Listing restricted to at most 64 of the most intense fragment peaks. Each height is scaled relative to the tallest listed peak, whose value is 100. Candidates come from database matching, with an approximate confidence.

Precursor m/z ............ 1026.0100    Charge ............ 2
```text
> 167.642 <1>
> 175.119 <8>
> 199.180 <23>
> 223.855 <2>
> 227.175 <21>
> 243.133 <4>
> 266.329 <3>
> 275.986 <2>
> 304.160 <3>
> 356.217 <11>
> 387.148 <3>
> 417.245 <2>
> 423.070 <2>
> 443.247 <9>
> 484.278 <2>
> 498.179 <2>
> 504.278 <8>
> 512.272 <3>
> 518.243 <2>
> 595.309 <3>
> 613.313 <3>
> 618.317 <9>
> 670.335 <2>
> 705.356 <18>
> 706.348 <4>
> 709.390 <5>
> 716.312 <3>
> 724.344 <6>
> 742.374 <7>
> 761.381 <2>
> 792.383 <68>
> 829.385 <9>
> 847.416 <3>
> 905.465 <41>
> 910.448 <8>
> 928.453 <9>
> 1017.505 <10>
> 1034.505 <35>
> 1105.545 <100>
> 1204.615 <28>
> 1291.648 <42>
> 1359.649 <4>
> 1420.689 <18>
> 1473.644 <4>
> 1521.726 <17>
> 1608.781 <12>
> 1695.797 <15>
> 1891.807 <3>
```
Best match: LLESSTESVAEISSNSLER (confidence 99%)
Chemical formula: C84H143N23O36
Mass error: -0.6 ppm
Share of listed intensity explained: 88%
Backbone bonds with an ion: 17 of 18
Protein match: E3 ubiquitin-protein ligase UBR4 (UBR4, Q5T4S7)
Protein positions: 1318-1336
Neutral mass: 2050.005 Da
Marked peaks: 175.119 y1, 199.180 a2, 227.175 b2, 243.133 LE internal, 304.160 y2, 356.217 b3, 417.245 y3, 443.247 b4, 504.278 y4, 512.272 b5-H2O, 613.313 b6-H2O, 618.317 y5, 705.356 y6, 761.381 y14^2+, 792.383 y7, 829.385 b8-H2O, 905.465 y8, 928.453 b9-H2O, 1017.505 b10, 1034.505 y9, 1105.545 y10, 1204.615 y11, 1291.648 y12, 1420.689 y13, 1521.726 y14, 1608.781 y15, 1695.797 y16

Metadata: The origin of the sample is Homo sapiens. Fragmentation mode: HCD.